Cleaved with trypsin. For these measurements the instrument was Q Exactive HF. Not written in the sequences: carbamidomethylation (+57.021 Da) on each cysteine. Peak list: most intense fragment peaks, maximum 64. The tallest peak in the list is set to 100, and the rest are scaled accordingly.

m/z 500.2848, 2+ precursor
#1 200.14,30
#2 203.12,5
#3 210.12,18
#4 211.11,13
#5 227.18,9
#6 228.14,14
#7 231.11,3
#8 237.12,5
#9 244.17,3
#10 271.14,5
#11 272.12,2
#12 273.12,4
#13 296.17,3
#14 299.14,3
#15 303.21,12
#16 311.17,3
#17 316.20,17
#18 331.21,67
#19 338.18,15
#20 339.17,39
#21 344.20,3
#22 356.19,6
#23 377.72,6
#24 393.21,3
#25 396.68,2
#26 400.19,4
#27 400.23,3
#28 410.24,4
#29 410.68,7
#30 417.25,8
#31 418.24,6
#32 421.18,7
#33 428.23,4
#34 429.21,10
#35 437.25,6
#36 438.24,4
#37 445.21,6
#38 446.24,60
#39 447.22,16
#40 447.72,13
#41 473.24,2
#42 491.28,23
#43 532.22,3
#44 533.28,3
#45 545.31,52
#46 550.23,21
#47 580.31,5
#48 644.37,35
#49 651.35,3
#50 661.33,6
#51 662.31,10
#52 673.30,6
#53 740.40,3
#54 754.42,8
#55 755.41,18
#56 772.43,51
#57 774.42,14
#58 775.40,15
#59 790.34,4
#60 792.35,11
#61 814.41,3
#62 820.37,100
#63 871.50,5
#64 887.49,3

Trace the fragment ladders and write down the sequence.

The precursor ion (m/z 500.2848, charge 2+) has a neutral mass of 998.555 Da.

The y ladder begins at 19.018 (water plus a proton) and is read from the C-terminus:
y ion 331.21: +312.19 = a gap consistent with R + R
y ion 446.24: +115.03 = a gap consistent with D
y ion 545.31: +99.07 = V
y ion 644.37: +99.06 = V
y ion 772.43: +128.06 = Q
y ion 871.50: +99.07 = V
From: last y ion; to: whole peptide (MH+); difference: 128.06 = Q

b series read N-terminus first; origin at a proton (1.007):
b2 228.14: +227.13 = a gap consistent with A + R, or L/I + N, or Q + V
b3 356.19: +128.05 = Q

These steps get as far as QVQVV[gap 115.03][gap 312.19], leaving the gaps open.

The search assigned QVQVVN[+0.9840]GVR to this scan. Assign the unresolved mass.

115.03 Da is N[+0.9840], whose residues add up to 115.027.
312.19 Da is GVR, whose residues add up to 312.191.
Peptide mass: 998.551 Da (calculated).

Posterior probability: 99%
Ions assigned: 331.21 = y3; 446.24 = y4; 545.31 = y5; 644.37 = y6; 772.43 = y7; 871.50 = y8; 228.14 = b2; 356.19 = b3; 428.23 = y4-H2O; 429.21 = y4-NH3; 755.41 = y7-NH3; 210.12 = b2-H2O; 211.11 = b2-NH3; 338.18 = b3-H2O; 339.17 = b3-NH3; 437.25 = b4-H2O; 438.24 = b4-NH3; 651.35 = b6-H2O; 200.14 = a2; 491.28 = precursor-H2O++; 272.12 = internal VN[+0.9840]G